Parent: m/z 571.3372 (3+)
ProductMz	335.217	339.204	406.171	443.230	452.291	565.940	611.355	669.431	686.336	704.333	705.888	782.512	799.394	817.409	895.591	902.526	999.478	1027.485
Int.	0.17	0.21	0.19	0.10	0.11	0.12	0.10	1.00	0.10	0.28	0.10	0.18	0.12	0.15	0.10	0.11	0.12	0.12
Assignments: 335.217 -> y6²⁺; 339.204 -> LPQ internal; 443.230 -> b4-H2O; 669.431 -> y6; 704.333 -> b6; 782.512 -> y7; 799.394 -> b7-H2O; 817.409 -> b7; 895.591 -> y8
Ranking:
* VM[Oxidation]TIQDLLLPQILAK [strong]
Mods: oxidation on M2
Calculated monoisotopic mass: 1710.9954 Da
Share of listed intensity explained: 69%
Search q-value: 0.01
Protein's organism: Myxococcus xanthus
Measured neutral mass: 1710.990 Da
Stretches of unproven order: V1-D6, P10-K15

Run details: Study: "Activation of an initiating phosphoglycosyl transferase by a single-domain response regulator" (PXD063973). Taxonomy: Myxococcus xanthus DK 1622. Sample details: strain: DK1622 background; material: cells. Cleaved with trypsin. Precursors were fragmented using HCD; instrument: Orbitrap Exploris 480.